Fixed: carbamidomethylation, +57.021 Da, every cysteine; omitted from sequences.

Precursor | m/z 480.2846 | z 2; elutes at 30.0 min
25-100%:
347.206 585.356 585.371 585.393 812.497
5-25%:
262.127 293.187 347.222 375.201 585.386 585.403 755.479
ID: FGGLPSLIR - strong
Modifications: none | Matched intensity: 62% | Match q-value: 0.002 | Precursor neutral mass: 958.555 Da | Order taken from the database: G3-L4, P5-R9
Assigned peaks:
293.187  y5^2
347.206  a4
375.201  b4
585.371  y5
755.479  y7
812.497  y8

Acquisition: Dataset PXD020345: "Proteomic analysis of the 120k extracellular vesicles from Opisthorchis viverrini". The sample material stems from Opisthorchis viverrini. The study characterises the proteome of purified 120k extracellular vesicles secreted by adult Opisthorchis viverrini liver flukes. The vesicles were split by sequential extraction into surface peptides released by trypsin shaving, intravesicular cargo proteins and membrane proteins. Cargo and membrane proteins were each run on a gel and cut into five slices. Recorded for this sample: material: 120k extracellular vesicles from adult worm excretory/secretory products; medium: RPMI 1640 with 1% glucose; fraction: gel slice 1. Cleavage enzyme: trypsin. MS/MS acquired on TripleTOF 6600.